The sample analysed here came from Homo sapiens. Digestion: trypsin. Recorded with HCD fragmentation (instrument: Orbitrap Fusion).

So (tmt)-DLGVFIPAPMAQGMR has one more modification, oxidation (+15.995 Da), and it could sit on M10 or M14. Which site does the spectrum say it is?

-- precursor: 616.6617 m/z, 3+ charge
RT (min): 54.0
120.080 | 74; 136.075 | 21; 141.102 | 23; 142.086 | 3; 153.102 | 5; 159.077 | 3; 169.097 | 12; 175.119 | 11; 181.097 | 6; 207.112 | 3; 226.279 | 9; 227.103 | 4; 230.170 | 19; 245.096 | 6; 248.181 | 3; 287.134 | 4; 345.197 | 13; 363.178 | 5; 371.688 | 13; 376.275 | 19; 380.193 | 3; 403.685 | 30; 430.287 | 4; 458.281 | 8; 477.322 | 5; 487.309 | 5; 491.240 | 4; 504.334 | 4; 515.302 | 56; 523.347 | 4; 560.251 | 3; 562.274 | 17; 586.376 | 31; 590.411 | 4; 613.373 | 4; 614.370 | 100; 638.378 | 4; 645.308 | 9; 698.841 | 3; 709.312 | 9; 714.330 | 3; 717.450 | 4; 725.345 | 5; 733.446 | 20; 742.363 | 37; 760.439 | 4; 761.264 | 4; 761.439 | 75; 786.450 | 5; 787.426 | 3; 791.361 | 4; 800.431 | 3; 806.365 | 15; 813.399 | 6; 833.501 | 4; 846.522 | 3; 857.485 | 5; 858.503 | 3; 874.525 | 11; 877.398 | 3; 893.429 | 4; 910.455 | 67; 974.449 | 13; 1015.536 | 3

Localized to M10: (tmt)-DLGVFIPAPM(ox)AQGMR. Putting the modification on M10 matches y3 at 363.178, y4 at 491.240 and y5 at 562.274; putting it on M14 does not.

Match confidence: 99%
Fragment assignments: 120.080 is imm F; 141.102 is internal PA-CO; 169.097 is internal PA; 175.119 is y1; 230.170 is tag ion; 245.096 is internal PM(ox); 345.197 is b1; 363.178 is y3; 371.688 is y7-CH4SO++; 403.685 is y7++; 430.287 is a2; 458.281 is b2; 487.309 is a3; 491.240 is y4; 515.302 is b3; 562.274 is y5; 586.376 is a4; 614.370 is b4; 709.312 is y6; 733.446 is a5; 742.363 is y7-CH4SO; 761.439 is b5; 806.365 is y7; 813.399 is y8-CH4SO; 846.522 is a6; 874.525 is b6; 877.398 is y8; 910.455 is y9-CH4SO; 974.449 is y9